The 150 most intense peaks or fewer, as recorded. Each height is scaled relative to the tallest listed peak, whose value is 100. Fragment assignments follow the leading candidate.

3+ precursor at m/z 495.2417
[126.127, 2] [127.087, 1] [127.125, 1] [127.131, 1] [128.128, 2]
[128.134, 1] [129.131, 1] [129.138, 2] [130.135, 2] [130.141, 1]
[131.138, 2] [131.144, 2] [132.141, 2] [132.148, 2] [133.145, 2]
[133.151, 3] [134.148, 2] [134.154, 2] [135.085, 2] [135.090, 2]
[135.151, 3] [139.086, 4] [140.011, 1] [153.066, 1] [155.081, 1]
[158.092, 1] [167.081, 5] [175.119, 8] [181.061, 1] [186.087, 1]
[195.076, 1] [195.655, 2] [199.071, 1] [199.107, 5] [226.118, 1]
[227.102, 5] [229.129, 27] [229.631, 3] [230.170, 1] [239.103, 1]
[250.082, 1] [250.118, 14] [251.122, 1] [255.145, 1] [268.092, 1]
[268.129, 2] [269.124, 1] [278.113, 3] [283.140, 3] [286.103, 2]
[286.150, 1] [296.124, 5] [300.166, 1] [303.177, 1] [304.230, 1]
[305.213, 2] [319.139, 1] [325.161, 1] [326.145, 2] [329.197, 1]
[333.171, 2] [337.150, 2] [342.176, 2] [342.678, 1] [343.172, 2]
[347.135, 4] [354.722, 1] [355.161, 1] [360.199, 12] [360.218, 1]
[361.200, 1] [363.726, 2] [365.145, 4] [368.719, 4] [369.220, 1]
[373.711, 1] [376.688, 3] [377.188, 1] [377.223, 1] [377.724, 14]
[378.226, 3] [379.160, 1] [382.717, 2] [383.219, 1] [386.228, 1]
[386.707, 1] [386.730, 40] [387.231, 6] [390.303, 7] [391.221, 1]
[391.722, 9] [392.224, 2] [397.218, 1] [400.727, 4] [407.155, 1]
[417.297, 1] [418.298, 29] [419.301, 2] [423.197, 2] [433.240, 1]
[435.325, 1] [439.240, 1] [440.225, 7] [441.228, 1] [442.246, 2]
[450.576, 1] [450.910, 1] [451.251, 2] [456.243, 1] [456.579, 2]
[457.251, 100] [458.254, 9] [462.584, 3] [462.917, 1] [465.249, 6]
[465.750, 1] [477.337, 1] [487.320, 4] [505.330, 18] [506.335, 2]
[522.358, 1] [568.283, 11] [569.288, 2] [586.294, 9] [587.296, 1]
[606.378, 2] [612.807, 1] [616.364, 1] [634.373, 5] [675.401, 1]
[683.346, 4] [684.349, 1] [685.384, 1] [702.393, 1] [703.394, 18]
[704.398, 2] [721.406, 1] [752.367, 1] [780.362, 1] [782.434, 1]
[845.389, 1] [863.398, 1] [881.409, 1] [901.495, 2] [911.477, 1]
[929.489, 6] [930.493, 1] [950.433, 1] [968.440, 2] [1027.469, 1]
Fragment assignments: y1 = 175.119, y2 = 303.177, y3 = 360.199, y4 = 457.251, y4^2 = 229.129, y5 = 586.294, y6 = 683.346, y6^2 = 342.176, b1 = 418.298, b2 = 505.330, b3 = 634.373, b6 = 1027.469, y1-NH3 = 158.092, y2-NH3 = 286.150, y3-NH3 = 343.172, y4-H2O = 439.240, y4-NH3 = 440.225, y5-H2O = 568.283, y6-H2O^2 = 333.171, y7-H3PO4 = 752.367, y7-H3PO4^2 = 376.688, y8-H3PO4 = 881.409, y9-H3PO4 = 968.440, b2-H2O = 487.320, b3-H2O = 616.364, b4-H3PO4 = 703.394, b6-H3PO4 = 929.489, a1 = 390.303, a2 = 477.337, a3 = 606.378, precursor-H3PO4^3 = 462.584, internal-PG-CO = 127.087, internal-PG = 155.081, internal-GQ = 186.087, internal-PE-CO = 199.107, internal-PE = 227.102, internal-PGQ = 283.140, tag ion = 305.213, reporter = 126.127, reporter = 127.125, reporter = 127.131, reporter = 128.128, reporter = 128.134, reporter = 129.131, reporter = 129.138, reporter = 130.135, reporter = 130.141, reporter = 131.138, reporter = 131.144, reporter = 132.141, reporter = 132.148, reporter = 133.145, reporter = 133.151, reporter = 134.148, reporter = 134.154, reporter = 135.151, y4^2 13C = 229.631, y6^2 13C = 342.678, y3 13C = 361.200, y7-H3PO4^2 13C = 377.188, b1 13C = 419.301, y4-NH3 13C = 441.228, y4 13C = 458.254, precursor-H3PO4^3 13C = 462.917, b2 13C = 506.335, y5-H2O 13C = 569.288, y5 13C = 587.296, y6 13C = 684.349, b4-H3PO4 13C = 704.398, b6-H3PO4 13C = 930.493
First choice: [TMTpro]-ISES[Phospho]PEPGQR
Est. probability: 99%
Other candidates: none found
Elemental formula: C53[13C]7H100N15[15N]2O24P; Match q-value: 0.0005; Protein's organism: Homo sapiens; Order taken from the database: none

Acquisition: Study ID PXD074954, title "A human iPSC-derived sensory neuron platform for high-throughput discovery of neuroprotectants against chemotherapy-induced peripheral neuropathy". Source organism: Homo sapiens. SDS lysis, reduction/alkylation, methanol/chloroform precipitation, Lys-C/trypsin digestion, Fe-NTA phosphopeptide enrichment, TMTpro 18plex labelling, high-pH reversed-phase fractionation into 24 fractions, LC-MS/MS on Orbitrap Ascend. Sample details: run type: fraction series; extract: Fe-NTA phosphopeptide enrichment; fraction: 19. Digestion protease: trypsin. Which instrument and fragmentation? Orbitrap Ascend and HCD.